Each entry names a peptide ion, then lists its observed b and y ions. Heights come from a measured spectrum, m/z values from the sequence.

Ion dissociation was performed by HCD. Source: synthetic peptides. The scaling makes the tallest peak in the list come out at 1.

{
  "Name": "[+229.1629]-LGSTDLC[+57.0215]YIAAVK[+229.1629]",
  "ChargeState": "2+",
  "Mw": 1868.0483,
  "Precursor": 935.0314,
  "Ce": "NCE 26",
  "peak_list": {"343.254": [0.41, "b1"],"376.276": [1.00, "y1"],"400.276": [0.12, "b2"],"475.344": [0.39, "y2"],"487.308": [0.13, "b3"],"546.381": [0.42, "y3"],"588.355": [0.11, "b4"],"617.418": [0.50, "y4"],"703.382": [0.82, "b5"],"730.502": [0.20, "y5"],"816.466": [0.20, "b6"],"893.566": [0.17, "y6"],"976.497": [0.19, "b7"],"1053.596": [0.19, "y7"],"1139.560": [0.19, "b8"],"1166.681": [0.42, "y8"],"1252.645": [0.23, "b9"],"1281.707": [0.08, "y9"],"1323.682": [0.20, "b10"],"1382.755": [0.05, "y10"],"1394.719": [0.21, "b11"],"1493.787": [0.25, "b12"],"1526.809": [0.17, "y12"]}
}

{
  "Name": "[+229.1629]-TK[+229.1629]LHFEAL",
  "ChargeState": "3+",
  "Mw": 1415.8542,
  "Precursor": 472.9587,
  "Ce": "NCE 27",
  "peak_list": {"132.102": [0.10, "y1"],"203.139": [0.13, "y2"],"332.182": [0.01, "y3"],"344.742": [0.01, "b2^2+"],"401.284": [0.16, "b3^2+"],"469.813": [1.00, "b4^2+"],"479.250": [0.01, "y4"],"543.347": [0.22, "b5^2+"],"607.869": [0.40, "b6^2+"],"643.387": [0.18, "b7^2+"]}
}

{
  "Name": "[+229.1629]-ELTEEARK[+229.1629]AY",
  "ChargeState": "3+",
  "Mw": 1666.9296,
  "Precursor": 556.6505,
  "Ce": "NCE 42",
  "peak_list": {"182.081": [0.18, "y1"],"253.118": [0.07, "y2"],"359.213": [0.89, "b1"],"383.742": [0.03, "y4^2+"],"419.261": [1.00, "y5^2+"],"472.297": [0.58, "b2"],"483.782": [0.25, "y6^2+"],"529.788": [0.15, "b7^2+"],"548.303": [0.05, "y7^2+"],"573.345": [0.58, "b3"],"598.827": [0.11, "y8^2+"],"610.376": [0.41, "y3"],"655.369": [0.25, "y9^2+"],"702.387": [0.66, "b4"],"831.430": [0.45, "b5"],"837.514": [0.03, "y5"],"902.467": [0.11, "b6"],"966.557": [0.02, "y6"],"1058.568": [0.07, "b7"],"1095.600": [0.02, "y7"],"1196.647": [0.06, "y8"],"1309.731": [0.03, "y9"]}
}

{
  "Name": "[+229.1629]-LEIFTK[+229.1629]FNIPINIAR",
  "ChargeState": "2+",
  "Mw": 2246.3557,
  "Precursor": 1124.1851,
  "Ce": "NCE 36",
  "peak_list": {"175.119": [0.39, "y1"],"246.156": [0.11, "y2"],"343.254": [0.42, "b1"],"359.240": [0.07, "y3"],"472.297": [1.00, "b2"],"585.381": [0.44, "b3"],"586.367": [0.07, "y5"],"669.415": [0.04, "b7^2+"],"683.420": [0.71, "y6"],"707.940": [0.06, "y10^2+"],"726.437": [0.42, "b8^2+"],"732.449": [0.24, "b4"],"758.464": [0.11, "y11^2+"],"782.979": [0.40, "b9^2+"],"796.504": [0.14, "y7"],"831.505": [0.04, "b10^2+"],"831.998": [0.16, "y12^2+"],"833.497": [0.14, "b5"],"888.047": [0.07, "b11^2+"],"888.540": [0.22, "y13^2+"],"910.547": [0.16, "y8"],"945.069": [0.17, "b12^2+"],"953.062": [0.09, "y14^2+"],"1001.611": [0.09, "b13^2+"],"1037.129": [0.08, "b14^2+"],"1057.615": [0.19, "y9"],"1190.755": [0.09, "b6"],"1337.823": [0.05, "b7"],"1414.873": [0.06, "y10"],"1451.866": [0.13, "b8"],"1515.921": [0.07, "y11"],"1564.950": [0.07, "b9"],"1662.989": [0.06, "y12"],"1905.116": [0.02, "y14"]}
}

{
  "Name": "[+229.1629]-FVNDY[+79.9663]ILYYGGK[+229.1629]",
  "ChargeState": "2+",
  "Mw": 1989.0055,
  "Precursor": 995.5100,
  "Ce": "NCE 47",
  "peak_list": {"376.276": [0.17, "y1"],"377.239": [0.96, "b1"],"433.297": [0.14, "y2"],"476.307": [0.30, "b2"],"490.319": [0.31, "y3"],"590.350": [0.20, "b3"],"653.382": [0.24, "y4"],"705.377": [1.00, "b4"],"816.445": [0.14, "y5"],"929.529": [0.07, "y6"],"948.407": [0.18, "b5"],"1061.491": [0.05, "b6"],"1174.575": [0.04, "b7"]}
}

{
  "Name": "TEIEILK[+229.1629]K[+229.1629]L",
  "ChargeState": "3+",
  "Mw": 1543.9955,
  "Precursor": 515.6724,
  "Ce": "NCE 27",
  "peak_list": {"132.102": [0.03, "y1"],"231.098": [0.46, "b2"],"245.184": [0.02, "y2^2+"],"344.182": [0.09, "b3"],"423.812": [0.20, "y3^2+"],"473.224": [0.10, "b4"],"480.355": [0.36, "y4^2+"],"489.360": [0.12, "y2"],"528.829": [0.02, "b7^2+"],"536.897": [0.42, "y5^2+"],"586.308": [0.03, "b5"],"601.418": [0.81, "y6^2+"],"657.960": [1.00, "y7^2+"],"722.481": [0.02, "y8^2+"]}
}

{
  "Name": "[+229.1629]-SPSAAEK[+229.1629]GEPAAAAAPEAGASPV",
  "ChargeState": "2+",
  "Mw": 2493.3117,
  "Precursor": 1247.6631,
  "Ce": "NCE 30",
  "peak_list": {"215.139": [0.22, "y2"],"302.171": [0.09, "y3"],"317.202": [0.10, "b1"],"501.267": [0.05, "y6"],"572.324": [0.03, "b4"],"643.361": [0.02, "b5"],"727.362": [0.39, "y8"],"742.411": [0.06, "b11^2+"],"772.404": [0.05, "b6"],"777.930": [0.13, "b12^2+"],"798.399": [0.07, "y9"],"813.449": [0.20, "b13^2+"],"848.967": [0.40, "b14^2+"],"869.436": [0.02, "y10"],"884.486": [1.00, "b15^2+"],"933.012": [0.02, "b16^2+"],"997.533": [0.28, "b17^2+"],"1011.511": [0.01, "y12"],"1033.052": [0.25, "b18^2+"],"1061.563": [0.22, "b19^2+"],"1089.566": [0.02, "y22^2+"],"1097.081": [0.45, "b20^2+"],"1129.662": [0.05, "b7"],"1140.597": [0.65, "b21^2+"],"1179.600": [0.05, "y14"],"1186.683": [0.03, "b8"],"1189.124": [0.01, "b22^2+"],"1315.726": [0.21, "b9"],"1483.816": [0.04, "b11"],"1554.853": [0.05, "b12"],"1625.890": [0.05, "b13"],"1696.927": [0.06, "b14"],"1767.964": [0.14, "b15"]}
}

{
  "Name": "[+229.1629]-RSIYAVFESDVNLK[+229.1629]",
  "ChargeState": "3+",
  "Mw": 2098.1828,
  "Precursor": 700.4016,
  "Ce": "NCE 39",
  "peak_list": {"193.639": [0.01, "b1^2+"],"237.155": [0.02, "b2^2+"],"293.697": [0.02, "b3^2+"],"375.229": [0.09, "b4^2+"],"376.276": [0.61, "y1"],"386.271": [0.04, "b1"],"410.748": [0.39, "b5^2+"],"460.282": [0.44, "b6^2+"],"489.360": [0.36, "y2"],"533.816": [0.31, "b7^2+"],"586.387": [0.11, "b3"],"598.337": [0.44, "b8^2+"],"603.403": [0.63, "y3"],"641.853": [0.13, "b9^2+"],"699.367": [1.00, "b10^2+"],"702.471": [0.26, "y4"],"748.901": [0.05, "b11^2+"],"805.922": [0.11, "b12^2+"],"817.498": [0.12, "y5"],"820.488": [0.23, "b5"],"904.530": [0.21, "y6"],"919.556": [0.22, "b6"],"1033.573": [0.06, "y7"],"1066.625": [0.05, "b7"],"1180.641": [0.05, "y8"],"1195.667": [0.03, "b8"],"1397.726": [0.08, "b10"]}
}

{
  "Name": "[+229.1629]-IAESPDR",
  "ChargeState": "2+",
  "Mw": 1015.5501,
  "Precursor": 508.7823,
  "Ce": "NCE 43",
  "peak_list": {"175.119": [1.00, "y1"],"343.254": [0.20, "b1"],"387.199": [0.08, "y3"],"414.291": [0.20, "b2"],"474.231": [0.22, "y4"],"543.334": [0.28, "b3"],"603.273": [0.04, "y5"],"630.366": [0.23, "b4"],"674.310": [0.13, "y6"],"842.446": [0.11, "b6"]}
}

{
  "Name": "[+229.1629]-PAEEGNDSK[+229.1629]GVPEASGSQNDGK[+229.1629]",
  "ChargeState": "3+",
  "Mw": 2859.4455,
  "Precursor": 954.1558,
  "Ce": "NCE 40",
  "peak_list": {"376.276": [0.10, "y1"],"398.260": [0.16, "b2"],"433.297": [1.00, "y2"],"527.303": [0.22, "b3"],"548.324": [0.12, "y3"],"656.345": [0.16, "b4"],"659.825": [0.03, "y11^2+"],"662.367": [0.17, "y4"],"693.867": [0.15, "b9^2+"],"713.367": [0.05, "b5"],"722.378": [0.40, "b10^2+"],"771.912": [0.23, "b11^2+"],"790.426": [0.08, "y5"],"827.410": [0.08, "b6"],"877.458": [0.09, "y6"],"884.960": [0.10, "b13^2+"],"934.479": [0.14, "y7"],"942.437": [0.38, "b7"],"960.015": [0.03, "y15^2+"],"963.994": [0.04, "b15^2+"],"1021.511": [0.14, "y8"],"1029.469": [0.05, "b8"],"1092.548": [0.16, "y9"],"1214.585": [0.07, "b20^2+"],"1221.591": [0.04, "y10"],"1318.644": [0.41, "y11"],"1417.712": [0.03, "y12"],"1443.748": [0.06, "b10"],"1474.734": [0.03, "y13"],"1542.816": [0.03, "b11"]}
}